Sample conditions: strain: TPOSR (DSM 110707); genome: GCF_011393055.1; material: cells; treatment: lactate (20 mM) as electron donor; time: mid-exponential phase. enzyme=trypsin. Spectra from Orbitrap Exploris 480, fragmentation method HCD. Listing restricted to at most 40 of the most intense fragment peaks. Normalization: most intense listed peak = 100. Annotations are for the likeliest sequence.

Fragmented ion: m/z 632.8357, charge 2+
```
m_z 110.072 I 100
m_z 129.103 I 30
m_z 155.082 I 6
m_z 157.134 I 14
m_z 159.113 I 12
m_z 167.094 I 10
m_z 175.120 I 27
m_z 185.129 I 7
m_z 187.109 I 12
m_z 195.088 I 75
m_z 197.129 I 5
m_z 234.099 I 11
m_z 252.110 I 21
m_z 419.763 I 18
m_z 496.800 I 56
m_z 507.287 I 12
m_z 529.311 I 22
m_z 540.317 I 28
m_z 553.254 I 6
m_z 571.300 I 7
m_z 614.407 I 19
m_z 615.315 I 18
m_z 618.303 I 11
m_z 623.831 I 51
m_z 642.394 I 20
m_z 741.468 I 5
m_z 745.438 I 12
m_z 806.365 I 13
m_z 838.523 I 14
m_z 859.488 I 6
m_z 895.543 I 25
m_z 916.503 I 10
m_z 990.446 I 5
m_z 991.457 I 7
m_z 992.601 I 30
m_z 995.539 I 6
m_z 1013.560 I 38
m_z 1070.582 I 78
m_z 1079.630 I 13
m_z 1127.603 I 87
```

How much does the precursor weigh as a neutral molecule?
First m/z − 1.00728, then × 2: 1263.657 Da.

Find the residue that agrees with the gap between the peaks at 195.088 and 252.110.
The separation is 57.022, consistent with glycine (G) at residue mass 57.021.

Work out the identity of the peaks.
y1 +R = 175.120, y6 = 614.407, y7 +M = 745.438, y8 +N = 859.488, y9 +G = 916.503, y10 +P = 1013.560, y10^2 = 507.287, y11 +G = 1070.582, y12 +G = 1127.603, b2 +HG = 195.088, b3 +G = 252.110, b3-H2O = 234.099, a2 = 167.094, parent-H2O^2 = 623.831, internal GP = 155.082, immonium H = 110.072

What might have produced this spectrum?
HGGPGNMGLGLVR, 99%

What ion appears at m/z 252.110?
m/z 252.110 represents b3, namely the first 3 residues (HGG), charge 1+.

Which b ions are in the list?
b2 and b3.

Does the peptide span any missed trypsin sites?
No, none.